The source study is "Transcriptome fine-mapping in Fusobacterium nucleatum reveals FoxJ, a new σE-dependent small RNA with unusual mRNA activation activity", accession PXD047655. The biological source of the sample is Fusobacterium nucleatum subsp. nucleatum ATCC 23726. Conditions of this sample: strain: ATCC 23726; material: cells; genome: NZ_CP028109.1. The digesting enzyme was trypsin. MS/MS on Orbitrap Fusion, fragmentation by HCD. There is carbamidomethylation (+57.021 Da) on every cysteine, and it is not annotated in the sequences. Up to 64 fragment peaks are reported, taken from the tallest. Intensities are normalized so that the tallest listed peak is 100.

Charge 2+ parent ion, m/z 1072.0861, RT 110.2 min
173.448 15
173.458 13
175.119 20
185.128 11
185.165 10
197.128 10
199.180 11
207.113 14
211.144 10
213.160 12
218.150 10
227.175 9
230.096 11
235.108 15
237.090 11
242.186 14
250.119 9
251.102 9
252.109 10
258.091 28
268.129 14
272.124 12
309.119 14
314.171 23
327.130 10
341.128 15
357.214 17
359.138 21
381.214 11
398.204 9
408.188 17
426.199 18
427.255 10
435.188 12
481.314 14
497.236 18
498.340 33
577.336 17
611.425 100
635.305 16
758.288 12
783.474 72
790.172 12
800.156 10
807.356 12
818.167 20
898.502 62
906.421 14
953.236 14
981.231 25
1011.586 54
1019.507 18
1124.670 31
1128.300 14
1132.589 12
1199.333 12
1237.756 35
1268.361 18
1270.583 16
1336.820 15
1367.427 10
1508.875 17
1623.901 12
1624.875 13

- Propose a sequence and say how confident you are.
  {"IKDYDGDVLIIN(deam)GDIPLIR": "99%"}

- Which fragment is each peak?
  611.425,y5
783.474,y7
898.502,y8
1011.586,y9
1237.756,y11
498.340,y4
1124.670,y10
175.119,y1
1019.507,b9
1508.875,y14
357.214,b3
635.305,b5
1336.820,y12
481.314,y4-17
906.421,b8
242.186,b2
1132.589,b10
1623.901,y15
807.356,b7
213.160,internal VL
272.124,internal GDV
199.180,internal LI-28
211.144,internal IP
185.165,internal VL-28
227.175,internal LI

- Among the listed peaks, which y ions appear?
  y1, y4, y5, y7, y8, y9, y10, y11, y12, y14 and y15.

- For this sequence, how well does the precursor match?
  Against the calculated m/z of 1072.0859, the error is +0.2 ppm.

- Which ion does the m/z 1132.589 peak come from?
  At m/z 1132.589: b10, corresponding to the first 10 residues (IKDYDGDVLI), charge 1+.

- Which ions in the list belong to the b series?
  b2, b3, b5, b7, b8, b9 and b10.